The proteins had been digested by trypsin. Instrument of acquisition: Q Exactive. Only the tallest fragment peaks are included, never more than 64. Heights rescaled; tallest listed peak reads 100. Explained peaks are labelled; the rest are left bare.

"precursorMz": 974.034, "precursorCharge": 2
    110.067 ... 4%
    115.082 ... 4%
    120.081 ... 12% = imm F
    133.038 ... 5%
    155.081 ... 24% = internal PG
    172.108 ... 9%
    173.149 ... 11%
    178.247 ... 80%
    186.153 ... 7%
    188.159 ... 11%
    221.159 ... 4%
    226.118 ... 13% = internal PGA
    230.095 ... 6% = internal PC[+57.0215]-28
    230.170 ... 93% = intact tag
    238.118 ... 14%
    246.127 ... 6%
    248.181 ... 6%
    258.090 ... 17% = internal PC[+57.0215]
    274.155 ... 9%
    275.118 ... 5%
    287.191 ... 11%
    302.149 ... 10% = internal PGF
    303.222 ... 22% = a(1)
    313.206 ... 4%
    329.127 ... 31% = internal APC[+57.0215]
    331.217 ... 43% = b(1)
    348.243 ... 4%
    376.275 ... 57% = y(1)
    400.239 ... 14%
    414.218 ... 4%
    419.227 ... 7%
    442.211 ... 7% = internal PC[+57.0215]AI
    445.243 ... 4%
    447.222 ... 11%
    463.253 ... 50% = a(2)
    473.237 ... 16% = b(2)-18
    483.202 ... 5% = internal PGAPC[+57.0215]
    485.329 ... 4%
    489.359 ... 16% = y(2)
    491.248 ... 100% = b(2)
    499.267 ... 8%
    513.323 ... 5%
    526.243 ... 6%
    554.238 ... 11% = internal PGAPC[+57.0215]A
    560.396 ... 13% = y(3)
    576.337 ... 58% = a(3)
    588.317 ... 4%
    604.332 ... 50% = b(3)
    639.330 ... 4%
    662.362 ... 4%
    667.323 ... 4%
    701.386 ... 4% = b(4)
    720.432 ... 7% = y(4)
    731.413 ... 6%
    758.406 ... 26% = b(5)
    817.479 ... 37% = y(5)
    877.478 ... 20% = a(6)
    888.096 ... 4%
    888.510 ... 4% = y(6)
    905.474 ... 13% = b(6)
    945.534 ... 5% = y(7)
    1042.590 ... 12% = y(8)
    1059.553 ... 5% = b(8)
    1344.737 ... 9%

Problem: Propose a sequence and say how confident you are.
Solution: [+229.1629]-TC[+57.0215]LPGFPGAPC[+57.0215]AIK[+229.1629]
How sure: 0.99